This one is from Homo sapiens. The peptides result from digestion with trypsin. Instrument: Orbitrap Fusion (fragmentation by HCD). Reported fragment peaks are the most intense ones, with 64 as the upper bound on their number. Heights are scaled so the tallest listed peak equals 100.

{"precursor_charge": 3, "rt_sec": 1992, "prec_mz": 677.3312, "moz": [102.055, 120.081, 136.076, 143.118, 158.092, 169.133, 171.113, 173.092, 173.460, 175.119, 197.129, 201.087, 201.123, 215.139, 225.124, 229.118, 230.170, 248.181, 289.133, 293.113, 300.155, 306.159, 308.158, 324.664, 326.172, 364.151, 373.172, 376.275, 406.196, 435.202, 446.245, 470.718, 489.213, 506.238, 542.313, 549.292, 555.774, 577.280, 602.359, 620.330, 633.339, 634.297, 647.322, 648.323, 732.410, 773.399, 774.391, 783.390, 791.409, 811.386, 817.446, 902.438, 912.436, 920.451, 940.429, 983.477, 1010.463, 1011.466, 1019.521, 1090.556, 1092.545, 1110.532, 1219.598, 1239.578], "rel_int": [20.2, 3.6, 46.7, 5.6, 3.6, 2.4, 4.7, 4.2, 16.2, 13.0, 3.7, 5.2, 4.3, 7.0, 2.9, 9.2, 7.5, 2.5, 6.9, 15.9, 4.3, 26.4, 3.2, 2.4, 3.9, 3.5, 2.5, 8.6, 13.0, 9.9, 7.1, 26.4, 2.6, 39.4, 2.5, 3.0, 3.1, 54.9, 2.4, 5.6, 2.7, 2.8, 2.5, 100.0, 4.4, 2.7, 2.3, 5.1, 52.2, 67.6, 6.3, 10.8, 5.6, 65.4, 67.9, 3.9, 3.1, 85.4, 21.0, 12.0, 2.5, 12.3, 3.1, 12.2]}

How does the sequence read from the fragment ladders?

Precursor: m/z 677.3312; charge: 3+; neutral mass: 2028.972 Da.

Take water plus a proton (19.018) as the start and read the y series from the C-terminus:
y1 175.119: +156.101 = R
y2 306.159: +131.040 = M
y3 435.202: +129.043 = E
y4 506.238: +71.036 = A
y? 791.409: +285.171 = a stretch of undetermined residues
y? 920.451: +129.042 = E
y? 1019.521: +99.070 = V
y? 1090.556: +71.035 = A
y? 1219.598: +129.042 = E
From the last y ion to the intact peptide (MH+): 810.38 = a stretch of undetermined residues

The b ladder begins at 1.007 (a proton) and is read from the N-terminus:
b2 446.245: +445.238 = a gap (could be D + T, or E + S, after taking off the terminal +229.16, in either order)
b3 577.280: +131.035 = M
b4 648.323: +71.043 = A
b5 811.386: +163.063 = Y
b6 940.429: +129.043 = E
b7 1011.466: +71.037 = A
b8 1110.532: +99.066 = V
b9 1239.578: +129.046 = E

Sequence with mass gaps: {445.238}MAYEAVE{285.171}AEMR.

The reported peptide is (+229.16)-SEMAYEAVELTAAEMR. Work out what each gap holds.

445.238: (+229.16)-SE, 445.238 by calculation
285.171: LTA, 285.169 by calculation
The peptide's calculated mass is 2028.970 Da.

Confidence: 0.99
Fragment ions: 102.06 (immonium E) | 136.08 (immonium Y) | 143.12 (int(AV-CO)) | 158.09 (y1-NH3) | 171.11 (int(AV)) | 173.09 (int(TA)) | 175.12 (y1) | 197.13 (int(LT-H2O)) | 201.09 (int(EA)) | 201.12 (int(VE-CO)) | 215.14 (int(LT)) | 229.12 (int(VE)) | 230.17 (whole tag) | 289.13 (y2-NH3) | 293.11 (int(YE)) | 300.16 (int(EAV)) | 306.16 (y2) | 364.15 (int(AYE)) | 373.17 (int(TAAE)) | 435.20 (y3) | 446.25 (b2) | 489.21 (y4-NH3) | 506.24 (y4) | 549.29 (a3) | 577.28 (b3) | 620.33 (a4) | 648.32 (b4) | 773.40 (y7-H2O) | 783.39 (a5) | 791.41 (y7) | 811.39 (b5) | 902.44 (y8-H2O) | 912.44 (a6) | 920.45 (y8) | 940.43 (b6) | 983.48 (a7) | 1011.47 (b7) | 1019.52 (y9) | 1090.56 (y10) | 1110.53 (b8) | 1219.60 (y11) | 1239.58 (b9)